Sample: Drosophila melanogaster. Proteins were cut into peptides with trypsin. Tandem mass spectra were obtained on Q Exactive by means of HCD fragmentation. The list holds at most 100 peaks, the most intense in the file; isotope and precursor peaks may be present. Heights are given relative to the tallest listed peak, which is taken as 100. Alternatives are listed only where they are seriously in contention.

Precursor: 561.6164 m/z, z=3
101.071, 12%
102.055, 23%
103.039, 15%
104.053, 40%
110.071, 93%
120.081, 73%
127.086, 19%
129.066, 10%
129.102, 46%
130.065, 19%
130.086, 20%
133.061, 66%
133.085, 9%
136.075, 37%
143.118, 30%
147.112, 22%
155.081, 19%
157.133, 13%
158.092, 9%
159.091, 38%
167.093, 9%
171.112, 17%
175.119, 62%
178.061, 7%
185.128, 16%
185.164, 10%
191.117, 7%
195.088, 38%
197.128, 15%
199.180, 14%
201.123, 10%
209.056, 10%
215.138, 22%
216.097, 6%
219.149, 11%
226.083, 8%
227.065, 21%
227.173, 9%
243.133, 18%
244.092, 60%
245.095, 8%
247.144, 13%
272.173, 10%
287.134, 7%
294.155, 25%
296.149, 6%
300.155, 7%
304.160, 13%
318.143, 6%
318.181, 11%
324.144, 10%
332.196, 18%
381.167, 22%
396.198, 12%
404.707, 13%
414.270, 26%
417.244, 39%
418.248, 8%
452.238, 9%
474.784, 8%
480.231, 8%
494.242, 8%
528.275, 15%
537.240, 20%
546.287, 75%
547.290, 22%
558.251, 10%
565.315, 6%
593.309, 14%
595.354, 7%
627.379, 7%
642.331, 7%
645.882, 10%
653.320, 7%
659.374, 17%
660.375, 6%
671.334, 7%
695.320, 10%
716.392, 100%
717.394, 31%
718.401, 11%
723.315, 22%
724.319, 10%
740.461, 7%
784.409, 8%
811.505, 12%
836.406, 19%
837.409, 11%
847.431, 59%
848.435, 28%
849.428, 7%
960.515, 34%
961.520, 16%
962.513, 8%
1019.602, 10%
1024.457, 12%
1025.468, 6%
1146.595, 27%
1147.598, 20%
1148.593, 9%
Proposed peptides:
#1 DQVGHWLMGIELER, 0.99
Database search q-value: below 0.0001
Annotated peaks: 175.119 -> y1; 304.160 -> y2; 417.244 -> y3; 546.287 -> y4; 659.374 -> y5; 716.392 -> y6; 847.431 -> y7; 960.515 -> y8; 1146.595 -> y9; 642.331 -> y10(2+); 784.409 -> y13(2+); 244.092 -> b2; 537.240 -> b5; 723.315 -> b6; 836.406 -> b7; 1024.457 -> b9; 158.092 -> y1-17; 287.134 -> y2-17; 528.275 -> y4-18; 226.083 -> b2-18; 227.065 -> b2-17; 216.097 -> a2; 695.320 -> a6; 143.118 -> internal GI-28; 167.093 -> internal GH-28; 171.112 -> internal GI; 195.088 -> internal GH; 215.138 -> internal IE-28; 243.133 -> internal IE; 294.155 -> internal VGH; 296.149 -> internal HW-28; 300.155 -> internal GIE; 324.144 -> internal HW; 381.167 -> internal GHW; 480.231 -> internal VGHW; 101.071 -> immonium Q; 102.055 -> immonium E; 104.053 -> immonium M; 110.071 -> immonium H; 159.091 -> immonium W; 245.095 -> b2 iso1; 418.248 -> y3 iso1; 547.290 -> y4 iso1; 660.375 -> y5 iso1; 717.394 -> y6 iso1; 718.401 -> y6 iso2; 724.319 -> b6 iso1; 837.409 -> b7 iso1; 848.435 -> y7 iso1; 961.520 -> y8 iso1; 1025.468 -> b9 iso1; 1147.598 -> y9 iso1; 1148.593 -> y9 iso2